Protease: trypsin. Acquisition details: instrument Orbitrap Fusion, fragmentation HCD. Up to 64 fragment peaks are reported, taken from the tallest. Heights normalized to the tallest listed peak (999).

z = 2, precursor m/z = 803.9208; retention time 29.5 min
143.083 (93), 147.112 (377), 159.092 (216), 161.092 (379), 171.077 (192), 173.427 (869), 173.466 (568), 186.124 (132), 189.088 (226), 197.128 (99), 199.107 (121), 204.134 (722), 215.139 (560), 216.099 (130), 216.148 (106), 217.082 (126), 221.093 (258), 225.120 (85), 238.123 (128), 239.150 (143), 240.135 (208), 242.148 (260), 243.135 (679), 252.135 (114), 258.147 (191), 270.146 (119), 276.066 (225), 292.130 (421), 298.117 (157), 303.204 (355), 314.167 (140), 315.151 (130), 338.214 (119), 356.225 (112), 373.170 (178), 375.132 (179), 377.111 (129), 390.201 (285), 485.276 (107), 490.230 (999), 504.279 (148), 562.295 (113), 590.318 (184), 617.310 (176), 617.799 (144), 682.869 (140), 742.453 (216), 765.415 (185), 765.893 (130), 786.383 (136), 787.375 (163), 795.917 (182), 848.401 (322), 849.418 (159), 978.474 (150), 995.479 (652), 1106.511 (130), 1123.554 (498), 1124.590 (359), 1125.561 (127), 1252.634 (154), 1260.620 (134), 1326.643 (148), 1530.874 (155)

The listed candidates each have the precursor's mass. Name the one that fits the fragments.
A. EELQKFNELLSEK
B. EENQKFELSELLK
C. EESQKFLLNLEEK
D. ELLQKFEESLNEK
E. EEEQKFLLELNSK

Which one? D, ELLQKFEESLNEK.

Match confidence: 99%
Fragment matches:
| m/z | ion |
|---|---|
| 147.112 | y1 |
| 390.201 | y3 |
| 590.318 | y5 |
| 848.401 | y7 |
| 995.479 | y8 |
| 1123.554 | y9 |
| 562.295 | y9²⁺ |
| 682.869 | y11²⁺ |
| 243.135 | b2 |
| 356.225 | b3 |
| 258.147 | y2-H2O |
| 373.170 | y3-NH3 |
| 485.276 | y4-H2O |
| 617.310 | y10-H2O²⁺ |
| 617.799 | y10-NH3²⁺ |
| 225.120 | b2-H2O |
| 338.214 | b3-H2O |
| 215.139 | a2 |